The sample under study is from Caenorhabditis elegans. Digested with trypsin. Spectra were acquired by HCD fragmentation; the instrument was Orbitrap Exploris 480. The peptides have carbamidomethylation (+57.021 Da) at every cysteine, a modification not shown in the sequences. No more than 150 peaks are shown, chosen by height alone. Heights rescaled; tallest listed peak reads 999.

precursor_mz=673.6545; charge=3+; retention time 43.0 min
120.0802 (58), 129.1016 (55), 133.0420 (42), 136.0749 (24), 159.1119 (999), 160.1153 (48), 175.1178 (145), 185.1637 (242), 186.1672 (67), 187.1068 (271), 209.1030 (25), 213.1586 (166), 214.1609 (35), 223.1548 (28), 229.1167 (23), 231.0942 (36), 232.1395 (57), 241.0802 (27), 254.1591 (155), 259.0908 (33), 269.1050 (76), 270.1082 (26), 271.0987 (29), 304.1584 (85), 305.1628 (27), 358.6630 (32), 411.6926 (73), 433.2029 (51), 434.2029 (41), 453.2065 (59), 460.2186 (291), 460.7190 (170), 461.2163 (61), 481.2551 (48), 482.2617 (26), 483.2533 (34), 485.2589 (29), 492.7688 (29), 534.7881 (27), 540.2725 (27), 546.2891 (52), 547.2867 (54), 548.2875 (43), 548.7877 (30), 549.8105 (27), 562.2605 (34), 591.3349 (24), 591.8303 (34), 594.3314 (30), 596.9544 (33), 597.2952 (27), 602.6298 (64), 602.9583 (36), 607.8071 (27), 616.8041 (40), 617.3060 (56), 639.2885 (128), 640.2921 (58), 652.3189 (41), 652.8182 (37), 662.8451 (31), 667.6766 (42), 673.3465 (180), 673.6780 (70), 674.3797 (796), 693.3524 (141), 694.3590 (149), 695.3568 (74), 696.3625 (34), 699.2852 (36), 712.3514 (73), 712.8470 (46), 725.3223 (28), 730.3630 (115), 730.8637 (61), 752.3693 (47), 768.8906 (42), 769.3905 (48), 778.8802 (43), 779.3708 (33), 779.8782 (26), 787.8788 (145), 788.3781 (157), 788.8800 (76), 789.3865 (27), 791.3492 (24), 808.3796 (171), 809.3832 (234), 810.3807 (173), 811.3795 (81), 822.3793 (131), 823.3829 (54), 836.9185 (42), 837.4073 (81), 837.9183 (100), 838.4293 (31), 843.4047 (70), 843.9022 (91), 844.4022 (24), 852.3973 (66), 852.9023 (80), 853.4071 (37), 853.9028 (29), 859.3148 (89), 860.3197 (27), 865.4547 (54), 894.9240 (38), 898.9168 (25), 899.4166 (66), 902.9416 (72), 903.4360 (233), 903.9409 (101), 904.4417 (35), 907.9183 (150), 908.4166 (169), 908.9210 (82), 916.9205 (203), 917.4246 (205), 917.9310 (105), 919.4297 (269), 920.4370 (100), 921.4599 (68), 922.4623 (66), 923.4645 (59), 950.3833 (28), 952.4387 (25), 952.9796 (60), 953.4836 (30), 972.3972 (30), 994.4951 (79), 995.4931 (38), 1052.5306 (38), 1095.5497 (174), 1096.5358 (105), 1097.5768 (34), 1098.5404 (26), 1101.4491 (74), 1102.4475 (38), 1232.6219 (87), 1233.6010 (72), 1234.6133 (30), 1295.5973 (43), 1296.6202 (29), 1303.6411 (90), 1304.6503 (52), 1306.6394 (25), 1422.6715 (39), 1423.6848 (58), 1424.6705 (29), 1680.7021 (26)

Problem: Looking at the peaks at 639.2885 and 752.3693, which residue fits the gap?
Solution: The gap amounts to 113.0808; the matching residue is leucine or isoleucine (L/I) at residue mass 113.0841.

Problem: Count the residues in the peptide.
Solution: Number of residues: 17.

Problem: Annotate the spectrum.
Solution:
imm. Y 136.0749
a2 159.1119
a2+i 160.1153
y1 175.1178
b2 187.1068
y3 453.2065
y9-H2O²⁺ 607.8071
y9²⁺ 616.8041
y9²⁺+i 617.3060
y4 639.2885
y4+i 640.2921
y10²⁺ 652.3189
y10²⁺+i 652.8182
y11-NH3²⁺ 693.3524
b7-NH3 699.2852
y12²⁺ 730.3630
y12²⁺+i 730.8637
y5 752.3693
y13-H2O²⁺ 778.8802
y13-NH3²⁺ 779.3708
y13-NH3²⁺+i 779.8782
y13²⁺ 787.8788
y13²⁺+i 788.3781
y13²⁺+2i 788.8800
y13²⁺+3i 789.3865
y14-H2O²⁺ 843.4047
y14-H2O²⁺+i 843.9022
y14-H2O²⁺+2i 844.4022
y14²⁺ 852.3973
y14²⁺+i 852.9023
y14²⁺+2i 853.4071
y14²⁺+3i 853.9028
y6 865.4547
y15-H2O²⁺ 907.9183
y15-H2O²⁺+i 908.4166
y15-H2O²⁺+2i 908.9210
y15²⁺ 916.9205
y15²⁺+i 917.4246
y15²⁺+2i 917.9310
y7 994.4951
y7+i 995.4931
y8 1095.5497
y10 1303.6411
y10+i 1304.6503

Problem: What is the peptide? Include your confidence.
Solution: SVEEN(deam)GVAHTELIWYDR
Assignment confidence: 0.99